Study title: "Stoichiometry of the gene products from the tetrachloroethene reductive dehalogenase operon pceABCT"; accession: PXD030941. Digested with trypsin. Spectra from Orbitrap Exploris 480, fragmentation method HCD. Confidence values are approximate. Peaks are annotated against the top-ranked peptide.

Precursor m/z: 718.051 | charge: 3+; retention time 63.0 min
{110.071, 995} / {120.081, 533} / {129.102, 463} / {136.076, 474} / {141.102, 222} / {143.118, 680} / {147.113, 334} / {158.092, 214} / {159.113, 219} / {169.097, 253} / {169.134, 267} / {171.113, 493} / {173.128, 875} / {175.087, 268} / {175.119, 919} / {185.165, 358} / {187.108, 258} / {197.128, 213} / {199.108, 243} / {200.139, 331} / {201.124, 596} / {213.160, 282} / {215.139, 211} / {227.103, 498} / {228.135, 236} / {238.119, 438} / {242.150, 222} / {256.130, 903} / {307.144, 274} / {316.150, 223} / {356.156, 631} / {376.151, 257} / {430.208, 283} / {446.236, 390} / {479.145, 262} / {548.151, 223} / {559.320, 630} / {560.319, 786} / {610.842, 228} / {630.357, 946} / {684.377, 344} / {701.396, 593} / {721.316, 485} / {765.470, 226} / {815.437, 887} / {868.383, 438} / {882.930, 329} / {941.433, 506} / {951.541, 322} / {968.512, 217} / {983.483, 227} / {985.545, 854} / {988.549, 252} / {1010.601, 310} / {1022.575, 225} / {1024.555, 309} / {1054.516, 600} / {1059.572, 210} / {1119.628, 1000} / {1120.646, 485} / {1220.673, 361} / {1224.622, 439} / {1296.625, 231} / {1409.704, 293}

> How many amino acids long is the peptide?
21 residues in total.

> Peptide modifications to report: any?
No, there is none to report.

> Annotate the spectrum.
175.119  y1
446.236  y4
559.320  y5
630.357  y6
701.396  y7
815.437  y8
985.545  y10
201.124  b2
316.150  b3
941.433  b9
1054.516  b10
1224.622  b12
158.092  y1-NH3
968.512  y10-NH3
173.128  a2
110.071  immonium H

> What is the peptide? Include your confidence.
1. ISDISSHSNLLGLNAAIEAAR	secure, 99%

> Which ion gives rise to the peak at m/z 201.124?
The ion b2 accounts for m/z 201.124: the first 2 residues (IS), charge 1+.

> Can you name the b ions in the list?
b2, b3, b9, b10 and b12.

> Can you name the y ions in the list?
y1, y4, y5, y6, y7, y8 and y10.

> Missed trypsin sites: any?
No.